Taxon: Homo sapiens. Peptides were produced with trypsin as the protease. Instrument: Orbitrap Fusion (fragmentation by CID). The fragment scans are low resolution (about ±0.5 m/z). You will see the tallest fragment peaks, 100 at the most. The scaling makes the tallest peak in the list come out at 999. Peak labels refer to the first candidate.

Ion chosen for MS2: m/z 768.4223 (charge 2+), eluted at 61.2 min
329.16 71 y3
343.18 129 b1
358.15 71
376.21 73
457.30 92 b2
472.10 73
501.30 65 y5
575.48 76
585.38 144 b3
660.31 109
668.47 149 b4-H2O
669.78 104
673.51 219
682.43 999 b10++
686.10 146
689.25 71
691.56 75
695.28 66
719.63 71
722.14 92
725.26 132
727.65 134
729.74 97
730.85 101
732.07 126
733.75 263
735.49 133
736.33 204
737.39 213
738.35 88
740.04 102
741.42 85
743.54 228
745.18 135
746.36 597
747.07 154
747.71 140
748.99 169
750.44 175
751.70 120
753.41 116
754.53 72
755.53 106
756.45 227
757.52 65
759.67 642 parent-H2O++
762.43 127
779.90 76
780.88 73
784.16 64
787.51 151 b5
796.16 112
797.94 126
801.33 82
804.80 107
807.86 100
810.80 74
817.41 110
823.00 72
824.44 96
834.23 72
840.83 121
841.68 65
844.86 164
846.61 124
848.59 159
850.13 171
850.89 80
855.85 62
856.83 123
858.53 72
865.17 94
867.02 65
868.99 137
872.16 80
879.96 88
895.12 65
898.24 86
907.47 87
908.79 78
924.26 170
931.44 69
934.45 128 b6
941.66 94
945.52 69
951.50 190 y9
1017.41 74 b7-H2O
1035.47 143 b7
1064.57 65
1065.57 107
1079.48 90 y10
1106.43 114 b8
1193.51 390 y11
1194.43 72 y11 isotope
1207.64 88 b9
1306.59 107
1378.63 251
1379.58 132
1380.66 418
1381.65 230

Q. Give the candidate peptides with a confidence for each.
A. (+229.16)-LNQTTFTATRPG - secure

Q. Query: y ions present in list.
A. y3, y5, y9, y10 and y11.